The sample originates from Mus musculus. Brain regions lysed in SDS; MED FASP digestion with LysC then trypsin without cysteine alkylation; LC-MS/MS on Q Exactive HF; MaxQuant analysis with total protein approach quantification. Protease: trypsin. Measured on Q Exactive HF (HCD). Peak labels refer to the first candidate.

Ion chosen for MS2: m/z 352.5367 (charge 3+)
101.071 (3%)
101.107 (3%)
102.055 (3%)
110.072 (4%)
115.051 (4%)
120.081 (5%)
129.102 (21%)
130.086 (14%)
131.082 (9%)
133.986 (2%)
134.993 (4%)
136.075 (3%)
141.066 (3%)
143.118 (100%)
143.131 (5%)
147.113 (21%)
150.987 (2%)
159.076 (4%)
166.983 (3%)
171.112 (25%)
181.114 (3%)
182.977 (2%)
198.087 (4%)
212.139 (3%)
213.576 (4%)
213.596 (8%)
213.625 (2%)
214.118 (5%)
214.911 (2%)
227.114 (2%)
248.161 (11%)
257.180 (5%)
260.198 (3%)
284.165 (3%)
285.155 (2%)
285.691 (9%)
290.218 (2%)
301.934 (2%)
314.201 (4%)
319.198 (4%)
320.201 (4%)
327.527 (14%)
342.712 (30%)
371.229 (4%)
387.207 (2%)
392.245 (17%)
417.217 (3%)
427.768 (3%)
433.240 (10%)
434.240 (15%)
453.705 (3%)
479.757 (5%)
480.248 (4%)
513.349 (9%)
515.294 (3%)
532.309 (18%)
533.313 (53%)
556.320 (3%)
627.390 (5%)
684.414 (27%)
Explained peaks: y1 +K = 147.113; y4 +PLR = 513.349; y4^2+ = 257.180; y5^2+ +G = 285.691; y6 +G = 627.390; y6^2+ = 314.201; y7 +G = 684.414; y7^2+ = 342.712; y8^2+ +V = 392.245; y9^2+ +A = 427.768; b2 +GG = 115.051; y1-18 = 129.102; y1-17 = 130.086; int VGG = 214.118; int AVGG = 285.155; immonium K = 101.107
Suggested sequence: GGSAVGGGPLRK - confident, 99%
Molecular formula: C44H78N16O14
Calculated monoisotopic mass: 1054.5883 Da
Error: -0.1 ppm
Explained intensity: 33%
Source protein: Synaptotagmin-3 (Syt3, O35681)
Residues: 88-99
Observed mass: 1054.588 Da
Order not shown by the fragments: P9-R11